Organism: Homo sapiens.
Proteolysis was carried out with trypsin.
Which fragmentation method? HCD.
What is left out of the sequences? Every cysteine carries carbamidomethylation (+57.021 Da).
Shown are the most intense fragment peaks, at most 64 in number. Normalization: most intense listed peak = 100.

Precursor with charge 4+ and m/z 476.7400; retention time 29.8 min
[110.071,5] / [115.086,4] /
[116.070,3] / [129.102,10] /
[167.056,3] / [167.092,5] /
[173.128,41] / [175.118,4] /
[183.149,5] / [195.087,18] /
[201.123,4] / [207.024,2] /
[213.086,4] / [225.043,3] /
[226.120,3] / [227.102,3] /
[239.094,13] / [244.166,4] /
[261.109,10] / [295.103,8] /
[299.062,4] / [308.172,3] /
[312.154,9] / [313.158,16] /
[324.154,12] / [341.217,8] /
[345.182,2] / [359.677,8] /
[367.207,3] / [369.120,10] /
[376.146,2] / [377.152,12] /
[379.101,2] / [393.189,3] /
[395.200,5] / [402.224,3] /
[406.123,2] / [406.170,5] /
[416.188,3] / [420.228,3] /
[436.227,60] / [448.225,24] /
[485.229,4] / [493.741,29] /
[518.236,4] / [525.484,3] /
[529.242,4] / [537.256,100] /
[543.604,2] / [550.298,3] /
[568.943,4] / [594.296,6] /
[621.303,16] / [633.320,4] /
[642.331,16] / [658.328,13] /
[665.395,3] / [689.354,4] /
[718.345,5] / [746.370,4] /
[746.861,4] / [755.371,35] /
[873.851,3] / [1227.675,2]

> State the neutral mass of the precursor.
By the relation M = (m/z − 1.00728) × 4, M is 1902.931 Da.

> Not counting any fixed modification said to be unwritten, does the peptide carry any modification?
Affirmative: deamidation on N10.

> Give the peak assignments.
y1 +R at 175.118 | y6 at 658.328 | y8++ +GR at 436.227 | y9++ +N[Deamidated] at 493.741 | y10++ +S at 537.256 | y12++ +PL at 642.331 | y14++ +PE at 755.371 | b2 +SL at 201.123 | b4 +GH at 395.200 | b6 +PE at 621.303 | b7 +P at 718.345 | b7++ at 359.677 | y4-NH3 at 416.188 | y9-NH3++ at 485.229 | y12-H2O++ at 633.320 | y14-H2O++ at 746.370 | y14-NH3++ at 746.861 | a2 at 173.128 | a4 at 367.207 | GH-CO internal at 167.092 | GH internal at 195.087 | PQ internal at 226.120 | PE internal at 227.102 | LGH internal at 308.172 | PEP internal at 324.154 | Imm-H at 110.071

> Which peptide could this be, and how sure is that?
SLGHPEPLSN[Deamidated]GRPQGNSR (prob. 0.99)

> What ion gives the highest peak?
The peak at m/z 537.256 belongs to y10++, i.e. the last 10 residues (SNGRPQGNSR), charge 2+.

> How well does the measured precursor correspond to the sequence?
From the calculated m/z, 476.7397, an error of +0.7 ppm follows.

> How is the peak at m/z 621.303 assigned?
That's b6 at m/z 621.303, in other words the first 6 residues (SLGHPE), charge 1+.